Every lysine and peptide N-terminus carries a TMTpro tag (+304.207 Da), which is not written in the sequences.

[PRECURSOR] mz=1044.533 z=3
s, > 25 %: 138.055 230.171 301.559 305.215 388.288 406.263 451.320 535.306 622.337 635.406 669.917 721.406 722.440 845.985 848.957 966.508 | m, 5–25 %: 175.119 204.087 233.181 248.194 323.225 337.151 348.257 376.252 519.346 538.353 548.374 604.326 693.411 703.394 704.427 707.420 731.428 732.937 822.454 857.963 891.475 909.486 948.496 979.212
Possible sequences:
  TESVTSGPLS[Phospho]PEGS[Phospho]PSKSPSK, 0.95
Modified residues: phosphorylation on S10 and phosphorylation on S14
Molecular formula: C110[13C]21H220N26[15N]6O50P2
Calculated mass: 3130.5658 Da
Bond coverage: 12 of 20
Protein's organism: Mus musculus
Measured neutral mass: 3130.577 Da
Residues the ladder does not order: P8-S14, P15-K17
Annotation: y1 +K at 451.320, y2 +S at 538.353, y3 +P at 635.406, y4 +S at 722.440, y7 2+ +PSK at 669.917, b1 +T at 406.263, b2 +E at 535.306, b3 +S at 622.337, b4 +V at 721.406, b5 +T at 822.454, b6 +S at 909.486, b7 +G at 966.508, y4-H2O at 704.427, y9-H3PO4 2+ at 732.937, y11-H3PO4 2+ at 845.985, b3-H2O at 604.326, b4-H2O at 703.394, b6-H2O at 891.475, b7-H2O at 948.496, a4 at 693.411, cleaved tag at 305.215

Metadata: The sample originates from Mus musculus. Conditions of this sample: material: brain. Digestion protease: trypsin. Measured on Q Exactive HF (HCD).